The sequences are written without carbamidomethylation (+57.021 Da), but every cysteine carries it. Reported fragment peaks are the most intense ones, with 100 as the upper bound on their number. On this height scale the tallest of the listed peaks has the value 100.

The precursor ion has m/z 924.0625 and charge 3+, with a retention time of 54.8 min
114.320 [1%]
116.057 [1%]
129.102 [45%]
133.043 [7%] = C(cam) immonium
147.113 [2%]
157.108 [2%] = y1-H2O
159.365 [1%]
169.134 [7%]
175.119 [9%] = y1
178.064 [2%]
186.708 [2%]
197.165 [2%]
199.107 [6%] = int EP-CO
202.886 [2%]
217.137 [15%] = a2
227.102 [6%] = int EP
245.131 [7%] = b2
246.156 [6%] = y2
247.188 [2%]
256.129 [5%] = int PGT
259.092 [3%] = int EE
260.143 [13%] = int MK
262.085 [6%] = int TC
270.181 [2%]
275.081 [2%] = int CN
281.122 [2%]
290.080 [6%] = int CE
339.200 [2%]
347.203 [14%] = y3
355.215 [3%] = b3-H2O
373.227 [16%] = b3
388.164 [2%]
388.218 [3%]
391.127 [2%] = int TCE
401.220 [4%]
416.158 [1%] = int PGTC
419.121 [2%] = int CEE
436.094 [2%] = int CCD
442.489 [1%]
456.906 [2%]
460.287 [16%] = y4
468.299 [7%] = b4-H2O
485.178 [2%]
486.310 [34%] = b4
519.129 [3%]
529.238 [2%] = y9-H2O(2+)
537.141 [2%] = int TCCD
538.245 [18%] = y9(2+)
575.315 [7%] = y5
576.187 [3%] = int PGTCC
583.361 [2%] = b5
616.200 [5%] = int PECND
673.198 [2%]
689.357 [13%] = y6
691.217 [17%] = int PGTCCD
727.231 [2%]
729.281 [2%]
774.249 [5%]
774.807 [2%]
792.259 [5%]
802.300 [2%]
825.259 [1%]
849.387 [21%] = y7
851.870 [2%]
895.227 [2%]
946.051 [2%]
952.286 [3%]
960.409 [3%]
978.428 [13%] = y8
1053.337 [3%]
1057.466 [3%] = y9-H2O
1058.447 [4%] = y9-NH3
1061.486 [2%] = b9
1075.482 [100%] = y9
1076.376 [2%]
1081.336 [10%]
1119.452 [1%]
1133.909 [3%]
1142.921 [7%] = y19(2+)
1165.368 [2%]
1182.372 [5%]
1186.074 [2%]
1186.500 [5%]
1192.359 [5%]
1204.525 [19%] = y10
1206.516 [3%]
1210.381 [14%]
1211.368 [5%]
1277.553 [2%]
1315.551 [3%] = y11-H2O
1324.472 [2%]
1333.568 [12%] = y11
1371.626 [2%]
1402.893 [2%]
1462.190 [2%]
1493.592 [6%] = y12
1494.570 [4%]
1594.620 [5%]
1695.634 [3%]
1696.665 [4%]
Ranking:
1. IMKIPGTCCDTCEEPECNDITAR (almost certain, 99%)
PTMs: only the fixed ones; Calculated mass: 2769.1536 Da; Matched intensity: 68%; Cleavages seen: 17 of 22; Protein: von Willebrand factor (VWF, P04275); Protein positions: 2708-2730; Taxon: Homo sapiens; Neutral mass: 2769.166 Da; Residues whose order the peaks leave open: I1-M2, G6-C9, D10-T11

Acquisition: Sample origin: Homo sapiens. Conditions of this sample: clinical group: histologically normal; time: adult; material: gallbladder; extract: basic reversed-phase peptide fractionation; method: basic reversed-phase fractionation, LTQ Orbitrap Elite; fraction: 12. The peptides come from proteins digested with trypsin. Acquired with HCD fragmentation.